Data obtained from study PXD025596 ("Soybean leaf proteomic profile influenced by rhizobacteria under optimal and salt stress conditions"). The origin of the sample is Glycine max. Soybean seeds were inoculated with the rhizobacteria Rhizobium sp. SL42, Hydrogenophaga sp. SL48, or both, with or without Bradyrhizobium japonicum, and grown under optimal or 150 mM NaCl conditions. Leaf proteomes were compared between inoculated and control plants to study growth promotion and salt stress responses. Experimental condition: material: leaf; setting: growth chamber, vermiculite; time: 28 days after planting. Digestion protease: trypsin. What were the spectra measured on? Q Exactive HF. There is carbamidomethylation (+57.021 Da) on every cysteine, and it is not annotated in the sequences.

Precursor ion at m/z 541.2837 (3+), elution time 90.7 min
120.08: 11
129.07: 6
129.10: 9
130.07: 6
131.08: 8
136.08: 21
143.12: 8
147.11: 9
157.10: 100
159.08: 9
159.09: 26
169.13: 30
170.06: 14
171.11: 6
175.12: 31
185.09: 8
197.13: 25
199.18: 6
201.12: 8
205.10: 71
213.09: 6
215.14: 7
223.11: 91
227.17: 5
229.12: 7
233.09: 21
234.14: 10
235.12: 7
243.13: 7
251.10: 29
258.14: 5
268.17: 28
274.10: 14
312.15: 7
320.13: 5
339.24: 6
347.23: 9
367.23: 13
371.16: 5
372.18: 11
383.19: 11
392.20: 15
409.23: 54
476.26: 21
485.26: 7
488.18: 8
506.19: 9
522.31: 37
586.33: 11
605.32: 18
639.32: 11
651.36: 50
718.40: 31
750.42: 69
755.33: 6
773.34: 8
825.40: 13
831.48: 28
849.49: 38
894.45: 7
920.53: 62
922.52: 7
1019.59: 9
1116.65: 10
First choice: TMSADPVAVVELPHR
Confidence: 0.99
Modified residues: none
Error: -0.1 ppm
Bonds covered: 11 of 14
Precursor neutral mass: 1620.829 Da
Order not fixed by the main ion series: T1-M2, A4-D5, P13-H14
Ions assigned: 205.10 is a2 | 750.42 is y6 | 920.53 is y8 | 409.23 is y3 | 651.36 is y5 | 849.49 is y7 | 522.31 is y4 | 175.12 is y1 | 169.13 is PV-28 internal | 268.17 is PVA internal | 831.48 is y7-18 | 197.13 is PV internal | 233.09 is b2 | 392.20 is y3-17 | 274.10 is SAD internal | 367.23 is PVAV internal | 383.19 is ADPV internal | 1116.65 is y10 | 1019.59 is y9 | 159.08 is SA internal | 506.19 is b5 | 773.34 is b8 | 201.12 is VE-28 internal | 131.08 is SA-28 internal | 488.18 is b5-18 | 185.09 is DP-28 internal | 143.12 is VA-28 internal | 215.14 is EL-28 internal | 229.12 is VE internal | 243.13 is EL internal | 235.12 is PH internal | 312.15 is DPV internal | 213.09 is DP internal | 171.11 is VA internal | 755.33 is b8-18 | 371.16 is SADP internal | 320.13 is b3